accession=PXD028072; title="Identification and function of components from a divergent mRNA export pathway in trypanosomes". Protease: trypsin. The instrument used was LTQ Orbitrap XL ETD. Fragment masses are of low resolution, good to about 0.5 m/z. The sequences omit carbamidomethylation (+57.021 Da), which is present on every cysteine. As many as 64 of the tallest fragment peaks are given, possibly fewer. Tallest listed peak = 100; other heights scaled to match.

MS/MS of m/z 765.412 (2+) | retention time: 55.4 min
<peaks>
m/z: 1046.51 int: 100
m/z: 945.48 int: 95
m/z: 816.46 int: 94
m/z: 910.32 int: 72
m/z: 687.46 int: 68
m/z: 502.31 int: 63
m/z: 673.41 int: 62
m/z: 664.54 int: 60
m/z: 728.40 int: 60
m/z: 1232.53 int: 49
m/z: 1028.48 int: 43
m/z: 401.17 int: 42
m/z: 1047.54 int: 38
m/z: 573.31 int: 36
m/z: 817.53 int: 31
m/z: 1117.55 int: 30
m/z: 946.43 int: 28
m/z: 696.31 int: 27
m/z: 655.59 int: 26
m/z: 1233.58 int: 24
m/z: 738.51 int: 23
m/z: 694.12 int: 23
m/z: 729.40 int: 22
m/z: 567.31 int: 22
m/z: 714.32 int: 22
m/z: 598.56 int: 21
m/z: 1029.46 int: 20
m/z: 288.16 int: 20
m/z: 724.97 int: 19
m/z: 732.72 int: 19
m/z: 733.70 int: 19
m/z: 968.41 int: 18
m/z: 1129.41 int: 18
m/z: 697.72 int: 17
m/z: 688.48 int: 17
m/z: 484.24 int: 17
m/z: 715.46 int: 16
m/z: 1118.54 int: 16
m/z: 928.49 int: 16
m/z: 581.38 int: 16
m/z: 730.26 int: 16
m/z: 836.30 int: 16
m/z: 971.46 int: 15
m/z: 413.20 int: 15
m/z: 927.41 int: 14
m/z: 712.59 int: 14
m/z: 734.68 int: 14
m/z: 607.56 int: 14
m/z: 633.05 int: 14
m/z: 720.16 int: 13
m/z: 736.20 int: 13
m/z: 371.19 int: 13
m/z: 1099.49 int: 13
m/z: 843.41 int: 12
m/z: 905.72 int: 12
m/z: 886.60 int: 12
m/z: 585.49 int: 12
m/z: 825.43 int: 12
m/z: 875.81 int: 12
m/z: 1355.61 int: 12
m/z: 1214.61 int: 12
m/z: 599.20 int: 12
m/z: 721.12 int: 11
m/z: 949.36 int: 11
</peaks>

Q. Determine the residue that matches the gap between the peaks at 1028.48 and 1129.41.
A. The spacing of 100.93 matches threonine (T), whose residue mass is 101.05.

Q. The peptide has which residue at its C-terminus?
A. Arginine, i.e. R.

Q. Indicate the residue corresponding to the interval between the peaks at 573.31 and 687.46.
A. The residue matching the gap of 114.15 is asparagine (N), residue mass 114.04.

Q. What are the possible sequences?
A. ALLDATEENATLLR [99%]

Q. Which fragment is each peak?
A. y9 at 1046.51, y8 at 945.48, y7 at 816.46, y6 at 687.46, y4 at 502.31, y12++ at 673.41, y11 at 1232.53, b10 at 1028.48, y3 at 401.17, y9 13C at 1047.54, y5 at 573.31, y7 13C at 817.53, y10 at 1117.55, y8 13C at 946.43, b7-H2O at 696.31, y11 13C at 1233.58, b6-H2O at 567.31, b7 at 714.32, y2 at 288.16, b11 at 1129.41, y6 13C at 688.48, b5 at 484.24, y10 13C at 1118.54, b4 at 413.20, y8-H2O at 927.41, b8 at 843.41, b8-H2O at 825.43, b13 at 1355.61, y11-H2O or a12 at 1214.61

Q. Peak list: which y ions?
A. y2, y3, y4, y5, y6, y7, y8, y9, y10, y11 and y12.

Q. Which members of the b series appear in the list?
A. b4, b5, b7, b8, b10, b11 and b13.

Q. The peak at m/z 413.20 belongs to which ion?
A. The signal at m/z 413.20 corresponds to b4, namely the first 4 residues (ALLD), charge 1+.